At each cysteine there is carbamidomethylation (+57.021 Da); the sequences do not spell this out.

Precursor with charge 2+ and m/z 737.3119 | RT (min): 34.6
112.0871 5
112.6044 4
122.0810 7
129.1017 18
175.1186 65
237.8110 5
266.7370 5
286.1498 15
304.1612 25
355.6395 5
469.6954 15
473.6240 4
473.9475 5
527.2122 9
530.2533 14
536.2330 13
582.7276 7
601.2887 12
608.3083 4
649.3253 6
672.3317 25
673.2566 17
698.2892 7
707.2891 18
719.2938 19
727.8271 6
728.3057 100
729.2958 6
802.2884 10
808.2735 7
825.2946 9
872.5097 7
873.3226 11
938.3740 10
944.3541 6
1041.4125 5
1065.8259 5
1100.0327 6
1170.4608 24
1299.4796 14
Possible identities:
#1 KYEDIDAAPEER with a calcium ion in place of two protons (+37.947 Da); the site is not settled, probability 90%
Assignments: y1+ 175.12, y2+ 304.16, y4+ 530.25, y5+ 601.29, y6+ 672.33, y7+ 825.29, y8+ 938.37, y8++ 469.70, y9++ 527.21, y11++ 673.26, b4+ 536.23, b5+ 649.33, b6+ 802.29, b7+ 873.32, b8+ 944.35, b9+ 1041.41, b10+ 1170.46, b11+ 1299.48, y2-H2O+ 286.15, y7-NH3+ 808.27, y10-H2O++ 582.73, p-H2O++ 728.31, imm(R-NH3) 112.09

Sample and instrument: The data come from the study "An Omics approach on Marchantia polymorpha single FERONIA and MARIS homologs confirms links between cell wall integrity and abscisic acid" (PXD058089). Sample species: Marchantia polymorpha. Sample details: run type: fraction series; material: thallus with rhizoids; pooled conditions: Tak-1, Tak-2, Mpfer-1, Mpmri-1; extract: strong cation exchange fractionation; fraction: SCX fraction 6. The proteins underwent trypsin digestion. Fragmentation by HCD; spectra measured on Q Exactive Plus.